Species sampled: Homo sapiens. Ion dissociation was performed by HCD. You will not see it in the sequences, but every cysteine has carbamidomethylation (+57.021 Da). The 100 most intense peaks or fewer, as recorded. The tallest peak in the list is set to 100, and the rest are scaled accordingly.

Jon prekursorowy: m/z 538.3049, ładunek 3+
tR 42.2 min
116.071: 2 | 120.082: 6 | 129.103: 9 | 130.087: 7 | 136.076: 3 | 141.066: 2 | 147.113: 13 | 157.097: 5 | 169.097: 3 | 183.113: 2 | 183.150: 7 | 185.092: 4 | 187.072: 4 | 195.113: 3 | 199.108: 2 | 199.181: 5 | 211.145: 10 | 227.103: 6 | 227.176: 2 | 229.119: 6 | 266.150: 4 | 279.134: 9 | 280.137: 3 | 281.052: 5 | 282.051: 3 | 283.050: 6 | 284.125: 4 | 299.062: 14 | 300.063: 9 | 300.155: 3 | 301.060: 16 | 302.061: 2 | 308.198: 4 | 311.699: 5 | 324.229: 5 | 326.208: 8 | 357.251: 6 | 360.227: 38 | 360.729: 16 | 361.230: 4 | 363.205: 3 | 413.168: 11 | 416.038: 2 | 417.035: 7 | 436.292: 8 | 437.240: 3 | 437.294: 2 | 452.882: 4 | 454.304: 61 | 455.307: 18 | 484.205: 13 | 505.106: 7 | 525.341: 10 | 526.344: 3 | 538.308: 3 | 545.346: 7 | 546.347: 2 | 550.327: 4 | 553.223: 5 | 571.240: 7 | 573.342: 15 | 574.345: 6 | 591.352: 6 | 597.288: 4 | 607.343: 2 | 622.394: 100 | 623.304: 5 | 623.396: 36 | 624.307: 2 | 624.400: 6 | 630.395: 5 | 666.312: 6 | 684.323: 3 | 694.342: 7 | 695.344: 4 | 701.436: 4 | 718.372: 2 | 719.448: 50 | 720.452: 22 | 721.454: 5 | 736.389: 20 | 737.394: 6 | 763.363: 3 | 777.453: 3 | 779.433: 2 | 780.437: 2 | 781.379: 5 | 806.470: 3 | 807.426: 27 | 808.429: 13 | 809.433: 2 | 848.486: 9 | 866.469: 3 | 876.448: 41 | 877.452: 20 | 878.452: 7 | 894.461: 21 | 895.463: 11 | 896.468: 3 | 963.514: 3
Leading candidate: IPLPEGEASPPAPPLK (0.99)
Calculated monoisotopic mass: 1611.8872 Da | Bonds covered: 12 of 15 | Organism: Homo sapiens | Order not shown by the fragments: I1-P2, P4-E5, P14-L15
Peak annotations: y(6) at 622.39, y(4) at 454.30, y(7) at 719.45, b(9)-H2O at 876.45, y(7) 2+ at 360.23, y(6) iso1 at 623.40, b(8) at 807.43, y(7) iso1 at 720.45, b(9) at 894.46, b(9)-H2O iso1 at 877.45, b(7) at 736.39, y(4) iso1 at 455.31, y(7) 2+ iso1 at 360.73, int PPAPPL at 573.34, y(1) at 147.11, b(8) iso1 at 808.43, int PEGEA at 484.21, b(9) iso1 at 895.46, int PEGE at 413.17, y(5) at 525.34, b(2) at 211.15, y(1)-H2O at 129.10, y(4)-H2O at 436.29, int PEGEAS at 571.24, a(2) at 183.15, b(9)-H2O iso2 at 878.45, y(1)-NH3 at 130.09, y(3) at 357.25, int PPAPPL iso1 at 574.35, int PE at 227.10, b(7) iso1 at 737.39, y(6) iso2 at 624.40, int PLPEGE at 623.30, y(7) iso2 at 721.45, y(6) 2+ at 311.70, int SP-CO at 157.10, b(3) at 324.23, b(5) at 550.33, y(7) 2+ iso2 at 361.23, int PLP at 308.20, int PEG at 284.13, int EG at 187.07, int PPA at 266.15, int SP at 185.09, int PLPE at 437.24, int PA at 169.10, precursor 3+ at 538.31, int PPAP at 363.21, b(9) iso2 at 896.47, a(9) at 866.47, int PP at 195.11, y(5) iso1 at 526.34, int PLPEGE iso1 at 624.31, y(4)-H2O iso1 at 437.29, b(7)-H2O at 718.37, a(8) iso1 at 780.44, b(6) at 607.34, a(8) at 779.43, b(8) iso2 at 809.43, int PE-CO at 199.11